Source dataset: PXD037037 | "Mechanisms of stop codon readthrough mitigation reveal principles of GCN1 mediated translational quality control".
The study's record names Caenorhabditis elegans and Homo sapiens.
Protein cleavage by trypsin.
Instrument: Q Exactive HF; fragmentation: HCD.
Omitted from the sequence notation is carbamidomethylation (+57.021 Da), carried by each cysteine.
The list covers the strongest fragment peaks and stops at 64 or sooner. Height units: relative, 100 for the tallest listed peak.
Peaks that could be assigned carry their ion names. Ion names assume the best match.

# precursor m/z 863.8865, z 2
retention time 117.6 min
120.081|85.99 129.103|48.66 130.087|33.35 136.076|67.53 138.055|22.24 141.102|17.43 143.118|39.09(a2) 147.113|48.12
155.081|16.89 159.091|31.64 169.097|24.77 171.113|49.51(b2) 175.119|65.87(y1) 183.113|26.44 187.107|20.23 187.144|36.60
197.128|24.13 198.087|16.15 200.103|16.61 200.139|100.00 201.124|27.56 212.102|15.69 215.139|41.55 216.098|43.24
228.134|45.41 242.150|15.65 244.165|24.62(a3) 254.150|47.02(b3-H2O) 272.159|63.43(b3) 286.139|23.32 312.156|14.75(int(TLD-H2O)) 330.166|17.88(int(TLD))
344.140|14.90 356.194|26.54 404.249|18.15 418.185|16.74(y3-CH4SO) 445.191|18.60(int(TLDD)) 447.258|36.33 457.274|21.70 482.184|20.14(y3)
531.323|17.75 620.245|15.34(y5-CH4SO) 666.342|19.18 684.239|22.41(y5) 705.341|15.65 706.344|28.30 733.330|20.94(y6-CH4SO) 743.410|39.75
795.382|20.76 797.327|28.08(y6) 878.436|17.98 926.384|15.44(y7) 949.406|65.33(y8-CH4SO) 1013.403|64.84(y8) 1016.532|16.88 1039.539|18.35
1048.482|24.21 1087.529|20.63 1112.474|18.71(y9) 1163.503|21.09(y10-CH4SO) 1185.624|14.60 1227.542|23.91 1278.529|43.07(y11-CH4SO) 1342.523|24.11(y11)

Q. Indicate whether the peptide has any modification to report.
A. Yes. To report: oxidation on M13.

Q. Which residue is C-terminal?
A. Arginine (R)

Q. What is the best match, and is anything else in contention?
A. GLTLDDVSELSDM(ox)CR (0.99)

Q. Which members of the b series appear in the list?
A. b2 and b3.

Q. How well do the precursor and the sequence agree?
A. The calculated m/z equals 863.8848; accordingly, the error equals +2.0 ppm.

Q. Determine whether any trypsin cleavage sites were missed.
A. No site was missed.

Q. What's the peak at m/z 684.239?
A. At m/z 684.239 the ion is y5, which denotes the last 5 residues (SDMCR), charge 1+.